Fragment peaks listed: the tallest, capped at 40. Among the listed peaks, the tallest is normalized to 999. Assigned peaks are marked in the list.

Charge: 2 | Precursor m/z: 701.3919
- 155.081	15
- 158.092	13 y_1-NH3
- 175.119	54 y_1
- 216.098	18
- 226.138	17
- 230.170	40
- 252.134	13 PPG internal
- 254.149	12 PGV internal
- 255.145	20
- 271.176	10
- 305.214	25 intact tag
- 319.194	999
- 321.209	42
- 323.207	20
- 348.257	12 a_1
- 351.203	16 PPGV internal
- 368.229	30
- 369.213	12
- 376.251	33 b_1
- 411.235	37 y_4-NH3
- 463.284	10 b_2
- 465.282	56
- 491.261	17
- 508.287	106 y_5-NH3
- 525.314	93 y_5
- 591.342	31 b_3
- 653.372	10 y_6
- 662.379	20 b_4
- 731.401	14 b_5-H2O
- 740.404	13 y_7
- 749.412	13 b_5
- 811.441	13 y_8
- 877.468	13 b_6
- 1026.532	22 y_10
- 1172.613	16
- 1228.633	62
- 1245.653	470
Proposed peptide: (tmtpro)-ASQASQPPGVR [99%]
Modifications: a TMTpro tag on the N-terminus; Monoisotopic mass: 1400.7697 Da; Error: -0.3 ppm; Neutral mass: 1400.769 Da

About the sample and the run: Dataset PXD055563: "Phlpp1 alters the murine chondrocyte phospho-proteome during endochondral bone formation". Biological source: Mus musculus. Sample conditions: material: chondrocytes; extract: total protein (unenriched); fraction: 08. For digestion, trypsin was used. Run on Orbitrap Fusion Lumos.